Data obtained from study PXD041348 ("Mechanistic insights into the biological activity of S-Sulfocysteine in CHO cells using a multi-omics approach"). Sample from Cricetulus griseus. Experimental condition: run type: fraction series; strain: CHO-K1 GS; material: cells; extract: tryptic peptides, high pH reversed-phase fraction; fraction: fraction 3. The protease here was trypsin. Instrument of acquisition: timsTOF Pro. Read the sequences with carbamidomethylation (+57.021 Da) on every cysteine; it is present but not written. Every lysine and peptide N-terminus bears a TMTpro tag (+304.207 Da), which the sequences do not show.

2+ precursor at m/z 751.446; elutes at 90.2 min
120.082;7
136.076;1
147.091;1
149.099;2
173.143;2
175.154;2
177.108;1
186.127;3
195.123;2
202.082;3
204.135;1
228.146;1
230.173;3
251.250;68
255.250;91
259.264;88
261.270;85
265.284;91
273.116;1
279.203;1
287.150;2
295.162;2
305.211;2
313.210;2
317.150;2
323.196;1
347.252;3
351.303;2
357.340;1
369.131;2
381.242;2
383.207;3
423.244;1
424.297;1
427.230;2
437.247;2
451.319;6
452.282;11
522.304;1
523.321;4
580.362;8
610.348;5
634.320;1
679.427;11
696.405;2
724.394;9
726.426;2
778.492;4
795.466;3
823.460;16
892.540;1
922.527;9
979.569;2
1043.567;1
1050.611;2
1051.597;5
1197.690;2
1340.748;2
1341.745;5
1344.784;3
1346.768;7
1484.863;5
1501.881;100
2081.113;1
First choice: FASNVVEK (90%)
Chemical formula: C56[13C]14H114N12[15N]4O19
Intensity explained: 28%
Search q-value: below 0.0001
Order not fixed by the main ion series: none
Interpreted peaks:
  120.082 imm(F)
  305.211 intact tag
  381.242 y4-NH3(2+)
  451.319 y1
  452.282 b1
  523.321 b2
  580.362 y2
  610.348 b3
  679.427 y3
  724.394 b4
  778.492 y4
  795.466 a5
  823.460 b5
  892.540 y5
  922.527 b6
  979.569 y6
  1050.611 y7
  1501.881 p